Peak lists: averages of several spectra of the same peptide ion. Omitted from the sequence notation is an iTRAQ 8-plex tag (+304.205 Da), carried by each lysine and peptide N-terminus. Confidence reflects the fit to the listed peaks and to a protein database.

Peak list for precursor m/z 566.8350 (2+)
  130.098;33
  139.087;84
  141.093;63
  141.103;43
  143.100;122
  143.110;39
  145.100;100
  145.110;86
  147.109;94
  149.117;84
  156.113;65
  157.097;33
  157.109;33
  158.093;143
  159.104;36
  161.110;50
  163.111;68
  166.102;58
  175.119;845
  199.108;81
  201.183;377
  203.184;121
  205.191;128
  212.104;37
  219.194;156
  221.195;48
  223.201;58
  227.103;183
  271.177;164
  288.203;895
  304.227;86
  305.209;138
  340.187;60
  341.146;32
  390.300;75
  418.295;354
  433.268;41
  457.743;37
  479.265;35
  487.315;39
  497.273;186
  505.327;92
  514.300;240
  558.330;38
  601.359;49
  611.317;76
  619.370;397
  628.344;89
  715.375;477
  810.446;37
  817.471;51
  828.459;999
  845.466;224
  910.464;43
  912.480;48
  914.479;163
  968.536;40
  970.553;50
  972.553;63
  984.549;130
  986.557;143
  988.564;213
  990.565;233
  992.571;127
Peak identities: 157.109 is y(1)-H2O, 158.093 is y(1)-NH3, 175.119 is y(1), 199.108 is internal-PE-CO, 212.104 is internal-NP, 227.103 is internal-PE, 271.177 is y(2)-NH3, 288.203 is y(2), 305.209 is whole tag, 340.187 is internal-PEL, 341.146 is internal-NPE, 390.300 is a(1), 418.295 is b(1), 487.315 is b(2)-H2O, 497.273 is y(4)-NH3, 505.327 is b(2), 514.300 is y(4), 558.330 is precursor-NH3^2, 601.359 is b(3)-H2O, 611.317 is y(5)-NH3, 619.370 is b(3), 628.344 is y(5), 715.375 is y(6), 817.471 is a(5), 845.466 is b(5)
Possible peptides:
- LSNPELR, 0.99
Modifications: only the fixed ones | Elemental formula: C42[13C]7H85N14[15N]O15 | Protein match: Outer membrane protein TolC (tolC, P02930) | Order taken from the database: P4-E5

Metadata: Organism: Escherichia coli. Fragmentation was done with HCD.